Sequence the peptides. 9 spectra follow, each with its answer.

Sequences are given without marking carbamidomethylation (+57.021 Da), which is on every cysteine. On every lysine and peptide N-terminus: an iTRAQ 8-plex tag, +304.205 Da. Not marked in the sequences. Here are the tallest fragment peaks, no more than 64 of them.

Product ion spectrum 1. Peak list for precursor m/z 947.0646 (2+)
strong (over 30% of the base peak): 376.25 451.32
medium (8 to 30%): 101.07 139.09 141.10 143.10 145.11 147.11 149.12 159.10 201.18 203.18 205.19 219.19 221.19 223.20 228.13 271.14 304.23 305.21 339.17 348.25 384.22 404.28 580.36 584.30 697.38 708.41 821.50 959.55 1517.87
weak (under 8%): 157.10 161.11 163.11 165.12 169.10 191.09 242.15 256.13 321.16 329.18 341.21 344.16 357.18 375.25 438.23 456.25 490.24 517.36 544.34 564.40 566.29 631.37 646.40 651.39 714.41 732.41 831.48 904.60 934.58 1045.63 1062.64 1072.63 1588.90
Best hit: APASTVQILGAEK (confidence 0.99)
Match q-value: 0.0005
Measured neutral mass: 1892.115 Da
Fragment annotation: 451.32 [y1], 580.36 [y2], 651.39 [y3], 708.41 [y4], 821.50 [y5], 934.58 [y6], 1062.64 [y7], 1517.87 [y12], 376.25 [b1], 544.34 [b3], 631.37 [b4], 732.41 [b5], 831.48 [b6], 959.55 [b7], 1072.63 [b8], 348.25 [a1], 242.15 [int. LGA], 256.13 [int. PAS], 329.18 [int. TVQ], 341.21 [int. VQI], 357.18 [int. PAST], 584.30 [int. PASTVQ], 101.07 [Imm-Q], 305.21 [cleaved tag]

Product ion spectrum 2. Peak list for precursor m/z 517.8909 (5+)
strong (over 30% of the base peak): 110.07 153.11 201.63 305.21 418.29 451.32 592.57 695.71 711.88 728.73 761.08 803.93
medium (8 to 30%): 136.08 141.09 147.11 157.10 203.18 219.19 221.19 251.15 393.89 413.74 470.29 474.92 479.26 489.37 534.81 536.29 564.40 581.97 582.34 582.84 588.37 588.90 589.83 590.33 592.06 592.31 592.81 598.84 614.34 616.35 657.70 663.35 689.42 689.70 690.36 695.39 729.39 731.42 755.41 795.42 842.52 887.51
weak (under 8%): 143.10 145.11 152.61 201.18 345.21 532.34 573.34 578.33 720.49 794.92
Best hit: PVDLLHPSPEQELHTHK (confidence 0.99)
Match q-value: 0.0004
Measured neutral mass: 2584.418 Da
Fragment annotation: 451.32 [y1], 588.37 [y2], 689.42 [y3], 345.21 [y3^2], 413.74 [y4^2], 470.29 [y5^2], 534.81 [y6^2], 598.84 [y7^2], 663.35 [y8^2], 711.88 [y9^2], 474.92 [y9^3], 755.41 [y10^2], 803.93 [y11^2], 536.29 [y11^3], 581.97 [y12^3], 695.71 [y15^3], 728.73 [y16^3], 616.35 [b3], 842.52 [b5], 582.34 [b8^2], 695.39 [b10^2], 589.83 [y7-H2O^2], 590.33 [y7-NH3^2], 794.92 [y11-H2O^2], 795.42 [y11-NH3^2], 573.34 [b8-H2O^2], 251.15 [int. LH], 479.26 [int. DLLH], 110.07 [Imm-H], 305.21 [cleaved tag]

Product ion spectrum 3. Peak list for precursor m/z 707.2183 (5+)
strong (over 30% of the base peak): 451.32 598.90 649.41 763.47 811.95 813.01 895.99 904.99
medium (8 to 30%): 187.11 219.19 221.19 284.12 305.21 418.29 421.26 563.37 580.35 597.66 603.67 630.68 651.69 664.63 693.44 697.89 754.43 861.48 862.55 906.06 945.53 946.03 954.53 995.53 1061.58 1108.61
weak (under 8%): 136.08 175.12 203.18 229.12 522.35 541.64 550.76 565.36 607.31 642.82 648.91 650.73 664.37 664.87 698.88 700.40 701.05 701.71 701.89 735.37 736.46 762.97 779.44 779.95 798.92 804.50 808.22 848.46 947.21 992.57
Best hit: ITGM(+15.99)AFRVPTIDVSVVDLTAKLEK (confidence 0.99)
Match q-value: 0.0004
Measured neutral mass: 3531.055 Da
Fragment annotation: 451.32 [y1], 580.35 [y2], 693.44 [y3], 563.37 [y4^2], 598.90 [y5^2], 649.41 [y6^2], 763.47 [y8^2], 813.01 [y9^2], 862.55 [y10^2], 906.06 [y11^2], 418.29 [b1], 697.89 [b10^2], 754.43 [b11^2], 811.95 [b12^2], 861.48 [b13^2], 904.99 [b14^2], 954.53 [b15^2], 1061.58 [b17^2], 947.21 [b21^3], 804.50 [y9-NH3^2], 895.99 [b14-H2O^2], 945.53 [b15-H2O^2], 946.03 [b15-NH3^2], 187.11 [int. VS], 229.12 [int. ID]

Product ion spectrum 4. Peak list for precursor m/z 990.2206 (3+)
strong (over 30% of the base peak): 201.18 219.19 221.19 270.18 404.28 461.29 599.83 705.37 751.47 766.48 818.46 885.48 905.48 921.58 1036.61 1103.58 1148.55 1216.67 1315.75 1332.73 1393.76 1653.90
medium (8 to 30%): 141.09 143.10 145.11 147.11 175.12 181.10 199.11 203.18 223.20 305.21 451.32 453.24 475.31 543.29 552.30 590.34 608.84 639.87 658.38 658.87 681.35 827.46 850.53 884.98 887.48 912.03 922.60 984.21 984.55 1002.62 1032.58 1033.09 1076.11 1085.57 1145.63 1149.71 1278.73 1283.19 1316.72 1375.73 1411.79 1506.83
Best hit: VADDLSPTIVFIDEIDAVGSKR (confidence 0.99)
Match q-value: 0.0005
Measured neutral mass: 2967.640 Da
Fragment annotation: 175.12 [y1], 751.47 [y4], 850.53 [y5], 921.58 [y6], 461.29 [y6^2], 1036.61 [y7], 1278.73 [y9], 639.87 [y9^2], 1393.76 [y10], 1506.83 [y11], 1653.90 [y12], 827.46 [y12^2], 1032.58 [y16^2], 1076.11 [y17^2], 1283.19 [y21^2], 404.28 [b1], 475.31 [b2], 590.34 [b3], 705.37 [b4], 818.46 [b5], 905.48 [b6], 1103.58 [b8], 1216.67 [b9], 1315.75 [b10], 1375.73 [y10-H2O], 887.48 [b6-H2O], 1085.57 [b8-H2O], 984.21 [p-H2O^3], 984.55 [p-NH3^3], 181.10 [int. PT-H2O], 199.11 [int. PT], 305.21 [cleaved tag]

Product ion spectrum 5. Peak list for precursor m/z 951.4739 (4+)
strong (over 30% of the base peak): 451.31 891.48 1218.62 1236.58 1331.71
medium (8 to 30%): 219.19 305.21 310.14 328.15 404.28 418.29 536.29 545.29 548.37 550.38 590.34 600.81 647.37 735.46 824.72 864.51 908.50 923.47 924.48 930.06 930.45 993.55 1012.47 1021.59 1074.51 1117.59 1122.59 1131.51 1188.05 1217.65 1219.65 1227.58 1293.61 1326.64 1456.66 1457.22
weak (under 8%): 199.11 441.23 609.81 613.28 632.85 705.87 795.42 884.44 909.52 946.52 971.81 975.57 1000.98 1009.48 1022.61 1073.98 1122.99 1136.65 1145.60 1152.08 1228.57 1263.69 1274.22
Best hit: VGEGPFPTELPLDEGTPGEHLSQVGAEYGTTTGR (confidence 0.90)
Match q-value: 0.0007
Measured neutral mass: 3801.866 Da
Fragment annotation: 1012.47 [y10], 1326.64 [y13], 930.45 [y18^2], 1009.48 [y20^2], 1073.98 [y21^2], 1131.51 [y22^2], 1188.05 [y23^2], 1236.58 [y24^2], 824.72 [y24^3], 404.28 [b1], 590.34 [b3], 647.37 [b4], 891.48 [b6], 1218.62 [b9], 1331.71 [b10], 1000.98 [y20-NH3^2], 1122.99 [y22-NH3^2], 1227.58 [y24-H2O^2], 199.11 [int. PT], 310.14 [int. PTE-H2O], 328.15 [int. PTE], 441.23 [int. PTEL], 613.28 [int. PLDEGT], 305.21 [cleaved tag]

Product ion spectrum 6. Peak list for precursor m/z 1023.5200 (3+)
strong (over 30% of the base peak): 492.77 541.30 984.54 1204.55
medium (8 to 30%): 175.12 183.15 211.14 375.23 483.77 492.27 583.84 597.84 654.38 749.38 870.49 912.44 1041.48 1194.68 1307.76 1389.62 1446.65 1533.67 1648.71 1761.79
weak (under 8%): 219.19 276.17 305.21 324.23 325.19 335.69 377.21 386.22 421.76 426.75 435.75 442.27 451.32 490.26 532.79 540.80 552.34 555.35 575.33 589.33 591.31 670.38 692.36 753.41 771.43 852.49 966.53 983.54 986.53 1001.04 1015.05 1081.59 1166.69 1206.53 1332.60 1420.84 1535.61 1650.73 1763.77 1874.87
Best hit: HLDTVNPILIDSGGQYEYGTTDVTR (confidence 0.99)
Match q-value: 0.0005
Measured neutral mass: 3067.538 Da
Fragment annotation: 175.12 [y1], 276.17 [y2], 375.23 [y3], 490.26 [y4], 591.31 [y5], 692.36 [y6], 749.38 [y7], 912.44 [y8], 1041.48 [y9], 1204.55 [y10], 1332.60 [y11], 1389.62 [y12], 1446.65 [y13], 1533.67 [y14], 1648.71 [y15], 1761.79 [y16], 1874.87 [y17], 442.27 [b1], 555.35 [b2], 670.38 [b3], 335.69 [b3^2], 771.43 [b4], 386.22 [b4^2], 870.49 [b5], 435.75 [b5^2], 984.54 [b6], 492.77 [b6^2], 1081.59 [b7], 541.30 [b7^2], 1194.68 [b8], 597.84 [b8^2], 1307.76 [b9], 654.38 [b9^2], 1420.84 [b10], 753.41 [b4-H2O], 377.21 [b4-H2O^2], 852.49 [b5-H2O], 426.75 [b5-H2O^2], 966.53 [b6-H2O], 483.77 [b6-H2O^2], 532.79 [b7-NH3^2], 589.33 [b8-NH3^2], 183.15 [int. PI-CO], 211.14 [int. PI], 324.23 [int. PIL], 325.19 [int. NPI], 552.34 [int. PILID], 305.21 [cleaved tag]

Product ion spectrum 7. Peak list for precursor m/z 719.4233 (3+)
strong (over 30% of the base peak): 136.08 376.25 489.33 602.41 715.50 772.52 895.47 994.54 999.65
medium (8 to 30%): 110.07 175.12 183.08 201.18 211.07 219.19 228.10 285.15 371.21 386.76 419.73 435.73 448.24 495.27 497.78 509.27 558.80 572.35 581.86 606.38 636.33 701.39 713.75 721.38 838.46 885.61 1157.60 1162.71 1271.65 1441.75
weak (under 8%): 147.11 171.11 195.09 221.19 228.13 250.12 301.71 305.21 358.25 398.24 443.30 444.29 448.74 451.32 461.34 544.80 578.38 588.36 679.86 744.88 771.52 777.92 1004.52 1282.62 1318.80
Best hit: ALLIGINYVGHEQGVLR (confidence 0.99)
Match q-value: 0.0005
Measured neutral mass: 2155.248 Da
Fragment annotation: 175.12 [y1], 444.29 [y4], 572.35 [y5], 701.39 [y6], 838.46 [y7], 419.73 [y7^2], 895.47 [y8], 448.24 [y8^2], 994.54 [y9], 497.78 [y9^2], 1157.60 [y10], 1271.65 [y11], 636.33 [y11^2], 1441.75 [y13], 721.38 [y13^2], 777.92 [y14^2], 376.25 [b1], 489.33 [b2], 602.41 [b3], 715.50 [b4], 772.52 [b5], 885.61 [b6], 999.65 [b7], 1162.71 [b8], 1318.80 [b10], 461.34 [a2], 713.75 [p-NH3^3], 171.11 [int. IG], 195.09 [int. GH], 228.13 [int. IN], 285.15 [int. GIN], 398.24 [int. IGIN], 110.07 [Imm-H], 136.08 [Imm-Y], 305.21 [cleaved tag]

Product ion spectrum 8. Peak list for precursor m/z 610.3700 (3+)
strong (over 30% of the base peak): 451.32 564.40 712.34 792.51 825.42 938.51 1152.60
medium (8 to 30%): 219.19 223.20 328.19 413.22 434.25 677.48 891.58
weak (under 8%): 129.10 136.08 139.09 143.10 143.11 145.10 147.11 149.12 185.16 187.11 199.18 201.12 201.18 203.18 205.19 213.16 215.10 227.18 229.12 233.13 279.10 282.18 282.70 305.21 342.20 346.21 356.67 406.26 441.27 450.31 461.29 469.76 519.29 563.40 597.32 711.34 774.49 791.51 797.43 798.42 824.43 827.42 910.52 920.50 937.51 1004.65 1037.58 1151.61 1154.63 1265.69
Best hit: EYDLLVDLIK (confidence 0.99)
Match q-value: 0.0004
Measured neutral mass: 1828.088 Da
Fragment annotation: 451.32 [y1], 564.40 [y2], 282.70 [y2^2], 677.48 [y3], 792.51 [y4], 891.58 [y5], 434.25 [b1], 597.32 [b2], 712.34 [b3], 825.42 [b4], 938.51 [b5], 1037.58 [b6], 1152.60 [b7], 1265.69 [b8], 774.49 [y4-H2O], 920.50 [b5-H2O], 406.26 [a1], 797.43 [a4], 910.52 [a5], 185.16 [int. LV-CO], 187.11 [int. VD-CO], 199.18 [int. LL-CO], 201.12 [int. DL-CO], 213.16 [int. LV], 215.10 [int. VD], 227.18 [int. LL], 229.12 [int. DL], 279.10 [int. YD], 328.19 [int. LVD], 342.20 [int. DLL], 441.27 [int. DLLV], 136.08 [Imm-Y], 305.21 [cleaved tag]

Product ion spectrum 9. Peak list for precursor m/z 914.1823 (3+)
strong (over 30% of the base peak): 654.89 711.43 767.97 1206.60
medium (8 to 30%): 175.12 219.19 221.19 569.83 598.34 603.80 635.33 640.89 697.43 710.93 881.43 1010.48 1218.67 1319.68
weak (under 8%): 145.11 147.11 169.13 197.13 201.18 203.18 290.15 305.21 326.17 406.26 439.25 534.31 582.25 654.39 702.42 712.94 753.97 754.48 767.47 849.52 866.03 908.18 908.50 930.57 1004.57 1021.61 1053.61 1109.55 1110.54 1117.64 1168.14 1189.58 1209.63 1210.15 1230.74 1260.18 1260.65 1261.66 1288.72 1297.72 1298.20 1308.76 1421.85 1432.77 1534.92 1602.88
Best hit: TNDKAGLIIPVEISVYEDR (confidence 0.99)
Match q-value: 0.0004
Measured neutral mass: 2739.525 Da
Fragment annotation: 175.12 [y1], 290.15 [y2], 582.25 [y4], 881.43 [y7], 1010.48 [y8], 1109.55 [y9], 1206.60 [y10], 603.80 [y10^2], 1319.68 [y11], 1432.77 [y12], 1602.88 [y14], 1053.61 [y16^2], 1168.14 [y18^2], 406.26 [b1], 635.33 [b3], 534.31 [b4^2], 569.83 [b5^2], 598.34 [b6^2], 1308.76 [b7], 654.89 [b7^2], 1421.85 [b8], 711.43 [b8^2], 1534.92 [b9], 767.97 [b9^2], 866.03 [b11^2], 930.57 [b12^2], 1189.58 [y10-NH3], 702.42 [b8-H2O^2], 1021.61 [b14-H2O^2], 908.18 [p-H2O^3], 908.50 [p-NH3^3], 169.13 [int. PV-CO], 197.13 [int. PV], 326.17 [int. PVE], 439.25 [int. IPVE]

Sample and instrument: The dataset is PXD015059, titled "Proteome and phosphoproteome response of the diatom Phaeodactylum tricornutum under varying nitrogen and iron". The material is from Phaeodactylum tricornutum. The proteins underwent trypsin digestion. The mass spectrometer was LTQ Orbitrap Velos.